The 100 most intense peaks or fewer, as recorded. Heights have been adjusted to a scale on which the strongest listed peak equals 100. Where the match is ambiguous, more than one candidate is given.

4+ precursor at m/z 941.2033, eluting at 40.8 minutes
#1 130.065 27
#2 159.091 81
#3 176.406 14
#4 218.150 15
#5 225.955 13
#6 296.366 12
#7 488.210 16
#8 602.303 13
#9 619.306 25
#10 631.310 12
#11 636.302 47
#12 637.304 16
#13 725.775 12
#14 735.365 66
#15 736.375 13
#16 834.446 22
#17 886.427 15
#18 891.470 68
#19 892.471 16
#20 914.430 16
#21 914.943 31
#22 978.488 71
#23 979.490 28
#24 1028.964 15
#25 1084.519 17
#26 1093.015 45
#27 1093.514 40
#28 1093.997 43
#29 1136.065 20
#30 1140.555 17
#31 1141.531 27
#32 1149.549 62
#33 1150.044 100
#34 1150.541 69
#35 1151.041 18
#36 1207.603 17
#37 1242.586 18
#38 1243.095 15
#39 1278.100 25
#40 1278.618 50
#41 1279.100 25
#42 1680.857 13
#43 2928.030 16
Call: EFTQIYPKPGWVEHDPMEIWATQSGVVSEAMAK
P(correct): 90%
Chemical formula: C171H253N41O51S2
Calculated mass: 3760.7906 Da
Error: -1.7 ppm
Matched intensity: 78%
Bond coverage: 13 of 32
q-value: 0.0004
Organism: Eubacterium maltosivorans
Precursor neutral mass: 3760.784 Da
Residues whose order the peaks leave open: E1-I5, Y6-E13, H14-D15, P16-E18, T22-Q23, S28-M31, A32-K33
Fragment assignments: y2 = 218.15 | y6 = 636.30 | y7 = 735.37 | y8 = 834.45 | y9 = 891.47 | y10 = 978.49 | y12 = 1207.60 | y13 = 1278.62 | y20++ = 1094.00 | b5 = 619.31 | b15++ = 914.43 | b18++ = 1093.02 | b19++ = 1149.55 | b20++ = 1242.59 | b21++ = 1278.10 | y13-NH3++ = 631.31 | y21-NH3++ = 1150.04 | b4-H2O = 488.21 | b19-H2O++ = 1140.56 | imm W = 159.09 | y6 iso1 = 637.30 | y9 iso1 = 892.47 | y10 iso1 = 979.49 | b18++ iso1 = 1093.51 | y21-NH3++ iso1 = 1150.54 | y21-NH3++ iso2 = 1151.04 | b20++ iso1 = 1243.10

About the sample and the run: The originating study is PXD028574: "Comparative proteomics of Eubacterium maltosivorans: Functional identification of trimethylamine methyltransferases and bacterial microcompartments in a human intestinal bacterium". organism=Eubacterium maltosivorans. Experimental condition: material: cells; medium: basal medium with 2.5 g/L peptone and 2.5 g/L yeast extract; treatment: betaine; dose: 20 mM; time: late exponential phase. Proteolysis was carried out with trypsin. Fragmentation: HCD; instrument: Orbitrap Exploris 480.